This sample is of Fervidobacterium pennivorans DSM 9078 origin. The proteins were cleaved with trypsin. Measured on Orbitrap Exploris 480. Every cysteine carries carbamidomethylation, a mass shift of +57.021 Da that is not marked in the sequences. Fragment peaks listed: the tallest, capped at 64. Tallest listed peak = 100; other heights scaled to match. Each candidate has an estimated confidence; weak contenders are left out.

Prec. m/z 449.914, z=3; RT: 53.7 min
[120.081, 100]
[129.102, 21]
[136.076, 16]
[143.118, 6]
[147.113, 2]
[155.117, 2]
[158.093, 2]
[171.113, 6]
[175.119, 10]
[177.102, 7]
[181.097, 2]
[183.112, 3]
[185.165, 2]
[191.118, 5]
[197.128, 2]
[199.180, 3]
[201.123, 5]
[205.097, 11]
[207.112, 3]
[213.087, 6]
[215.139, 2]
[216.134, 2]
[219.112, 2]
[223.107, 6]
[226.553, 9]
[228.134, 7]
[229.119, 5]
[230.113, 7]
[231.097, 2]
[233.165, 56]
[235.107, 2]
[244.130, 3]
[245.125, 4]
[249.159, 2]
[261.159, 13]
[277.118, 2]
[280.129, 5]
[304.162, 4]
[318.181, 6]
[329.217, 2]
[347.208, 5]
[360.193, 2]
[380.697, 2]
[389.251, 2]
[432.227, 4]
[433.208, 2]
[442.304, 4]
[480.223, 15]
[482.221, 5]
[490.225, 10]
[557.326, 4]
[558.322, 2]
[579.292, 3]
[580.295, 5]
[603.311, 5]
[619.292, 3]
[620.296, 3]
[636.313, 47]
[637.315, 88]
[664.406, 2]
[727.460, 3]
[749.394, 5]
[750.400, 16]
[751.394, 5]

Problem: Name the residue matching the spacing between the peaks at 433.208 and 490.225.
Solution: The spacing comes out at 57.017. That corresponds to glycine (G), residue mass 57.021.

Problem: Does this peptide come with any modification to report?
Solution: No.

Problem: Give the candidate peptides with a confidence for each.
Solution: VKFELQIGEER
Probability: 98%

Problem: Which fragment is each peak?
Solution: {"immonium F": 120.08, "y1-NH3": 158.09, "y1": 175.12, "b4-NH3 2+": 244.13, "y2": 304.16, "y3": 433.21, "y4": 490.23, "y5": 603.31}
Likely also present: FLGVSMSR (2+), giving b2 261.16, b3 318.18, y4 480.22, y5 579.29, y6 636.31, y7 749.39